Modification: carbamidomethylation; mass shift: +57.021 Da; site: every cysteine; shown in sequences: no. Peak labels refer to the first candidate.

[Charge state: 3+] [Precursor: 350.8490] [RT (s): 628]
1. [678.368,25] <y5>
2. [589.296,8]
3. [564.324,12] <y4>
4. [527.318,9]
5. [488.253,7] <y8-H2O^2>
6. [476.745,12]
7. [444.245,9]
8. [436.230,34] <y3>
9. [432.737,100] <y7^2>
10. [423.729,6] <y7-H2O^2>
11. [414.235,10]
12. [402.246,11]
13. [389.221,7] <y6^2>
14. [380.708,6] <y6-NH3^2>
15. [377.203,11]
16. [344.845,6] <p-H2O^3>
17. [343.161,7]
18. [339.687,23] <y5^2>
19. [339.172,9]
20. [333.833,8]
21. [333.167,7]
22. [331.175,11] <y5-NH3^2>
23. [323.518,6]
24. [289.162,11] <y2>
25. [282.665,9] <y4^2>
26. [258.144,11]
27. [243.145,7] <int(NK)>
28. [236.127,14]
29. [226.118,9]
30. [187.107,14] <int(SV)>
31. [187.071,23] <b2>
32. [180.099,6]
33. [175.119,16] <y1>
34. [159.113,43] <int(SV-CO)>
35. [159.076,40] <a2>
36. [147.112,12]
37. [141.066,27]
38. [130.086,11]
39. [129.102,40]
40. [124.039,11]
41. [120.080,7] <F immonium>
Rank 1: GESVNKFNR, 0.99
Mods: none
Formula: C44H71N15O15
Neutral mass: 1049.525 Da
Order not shown by the fragments: G1-E2

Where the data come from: Experimental condition: material: biological traces on historical clothing; extract: SDS-PAGE single band, trypsin digest. Enzyme used for proteolysis: trypsin. The instrument in this experiment was Orbitrap Astral.